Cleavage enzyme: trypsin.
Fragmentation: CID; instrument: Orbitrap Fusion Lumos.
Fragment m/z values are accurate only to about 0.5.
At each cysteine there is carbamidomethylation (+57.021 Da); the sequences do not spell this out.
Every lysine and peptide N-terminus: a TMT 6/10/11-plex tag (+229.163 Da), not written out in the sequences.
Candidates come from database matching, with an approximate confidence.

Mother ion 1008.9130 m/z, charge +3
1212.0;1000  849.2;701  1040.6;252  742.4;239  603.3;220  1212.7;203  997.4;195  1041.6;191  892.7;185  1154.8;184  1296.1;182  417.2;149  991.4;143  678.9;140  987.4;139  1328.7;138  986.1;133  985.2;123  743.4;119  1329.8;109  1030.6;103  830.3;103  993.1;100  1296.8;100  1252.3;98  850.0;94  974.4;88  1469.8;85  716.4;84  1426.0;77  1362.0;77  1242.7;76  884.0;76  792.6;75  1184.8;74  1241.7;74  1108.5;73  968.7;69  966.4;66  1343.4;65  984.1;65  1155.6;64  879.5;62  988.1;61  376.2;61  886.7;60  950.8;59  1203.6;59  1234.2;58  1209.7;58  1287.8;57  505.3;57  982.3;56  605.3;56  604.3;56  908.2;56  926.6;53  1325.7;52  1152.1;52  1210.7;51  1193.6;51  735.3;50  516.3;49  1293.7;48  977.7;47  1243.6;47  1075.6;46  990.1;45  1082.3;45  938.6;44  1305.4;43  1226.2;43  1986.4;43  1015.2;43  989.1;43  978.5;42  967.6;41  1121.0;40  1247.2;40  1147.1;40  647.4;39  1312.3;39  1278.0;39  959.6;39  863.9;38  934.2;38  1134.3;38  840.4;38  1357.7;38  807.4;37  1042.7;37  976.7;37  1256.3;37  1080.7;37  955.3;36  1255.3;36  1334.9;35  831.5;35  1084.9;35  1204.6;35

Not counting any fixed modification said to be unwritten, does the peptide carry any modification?
None.

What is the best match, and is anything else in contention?
IVSNVPQLEFLNLSSNPLNLSVLER [99%]

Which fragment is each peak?
417.2 (y3), 516.3 (y4), 603.3 (y5), 604.3 (y5 iso1), 678.9 (b10(2+)), 716.4 (y6), 742.4 (b5), 743.4 (b5 iso1), 792.6 (b12(2+)), 830.3 (y7), 831.5 (y7 iso1), 849.2 (b13(2+)), 892.7 (b14(2+)), 993.1 (b16(2+)), 1040.6 (y9), 1080.7 (b8), 1154.8 (y10), 1155.6 (y10 iso1), 1209.7 (b9), 1210.7 (b9 iso1), 1212.0 (b20(2+)), 1241.7 (y11), 1255.3 (b21(2+)), 1328.7 (y12), 1329.8 (y12 iso1), 1426.0 (b24(2+)), 1469.8 (b11)

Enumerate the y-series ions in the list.
y3, y4, y5, y6, y7, y9, y10, y11 and y12.

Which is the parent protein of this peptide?
Tubulin-specific chaperone cofactor E-like protein (TBCEL, Q5QJ74), residues 95 to 119.

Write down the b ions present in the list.
b5, b8, b9, b10, b11, b12, b13, b14, b16, b20, b21 and b24.

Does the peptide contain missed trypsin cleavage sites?
No, none.